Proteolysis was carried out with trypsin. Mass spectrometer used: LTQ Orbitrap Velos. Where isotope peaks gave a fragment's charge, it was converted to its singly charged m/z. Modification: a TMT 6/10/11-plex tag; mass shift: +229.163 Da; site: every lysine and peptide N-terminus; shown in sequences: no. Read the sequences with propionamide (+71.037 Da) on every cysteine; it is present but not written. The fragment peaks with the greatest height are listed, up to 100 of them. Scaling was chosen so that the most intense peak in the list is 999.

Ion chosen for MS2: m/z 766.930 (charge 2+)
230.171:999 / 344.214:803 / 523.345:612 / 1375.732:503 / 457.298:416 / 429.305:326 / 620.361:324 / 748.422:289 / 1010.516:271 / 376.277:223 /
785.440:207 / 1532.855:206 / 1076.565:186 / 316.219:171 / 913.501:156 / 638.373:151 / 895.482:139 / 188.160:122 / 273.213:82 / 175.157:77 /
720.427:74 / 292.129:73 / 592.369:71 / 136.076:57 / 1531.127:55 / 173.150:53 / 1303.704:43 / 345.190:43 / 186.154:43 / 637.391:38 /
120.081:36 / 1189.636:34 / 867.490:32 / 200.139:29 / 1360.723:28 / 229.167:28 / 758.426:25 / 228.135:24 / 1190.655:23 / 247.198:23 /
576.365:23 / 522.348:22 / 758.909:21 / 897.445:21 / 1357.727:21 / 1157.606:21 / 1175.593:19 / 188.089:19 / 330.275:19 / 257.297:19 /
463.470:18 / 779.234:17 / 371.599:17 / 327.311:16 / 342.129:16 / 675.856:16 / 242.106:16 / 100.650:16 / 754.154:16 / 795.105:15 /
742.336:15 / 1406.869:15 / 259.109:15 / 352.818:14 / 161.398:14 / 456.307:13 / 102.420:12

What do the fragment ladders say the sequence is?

The neutral mass is 1531.845 Da for the 2+ precursor at m/z 766.930.

y ions in order from the C-terminus, measured from water plus a proton (19.018):
y1 376.277: +357.259 = K(+229.16)
y2 523.345: +147.068 = F
y3 638.373: +115.028 = D
y4 785.440: +147.067 = F
y5 913.501: +128.061 = Q
y6 1076.565: +163.064 = Y
Intact peptide (MH+) less the final y ion: 456.29 = a mass that would fit A + R, or L/I + N, or Q + V, after taking off the terminal +229.16

b series (read from the N-terminus; start 1.007, a proton):
b1 344.214: +343.207 = N with the terminal +229.16
b2 457.298: +113.084 = L/I
b3 620.361: +163.063 = Y
b4 748.422: +128.061 = Q
b5 895.482: +147.060 = F
b6 1010.516: +115.034 = D
Interval from the last b ion to the full peptide (MH+ less H2O): 504.33 = a mass that would fit F + K(+229.16)

The matched peptide reads NIYQFDFK and has a calculated mass of 1531.844 Da. The steps do not tell L from I, so the letters chosen there are not shown by the ladders.

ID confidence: 99%
Fragment annotation: 120.081: imm(F), 136.076: imm(Y), 230.171: tag ion, 292.129: internal YQ, 316.219: a1, 344.214: b1, 376.277: y1, 429.305: a2, 457.298: b2, 523.345: y2, 592.369: a3, 620.361: b3, 638.373: y3, 720.427: a4, 748.422: b4, 785.440: y4, 867.490: a5, 895.482: b5, 913.501: y5, 1010.516: b6, 1076.565: y6, 1532.855: precursor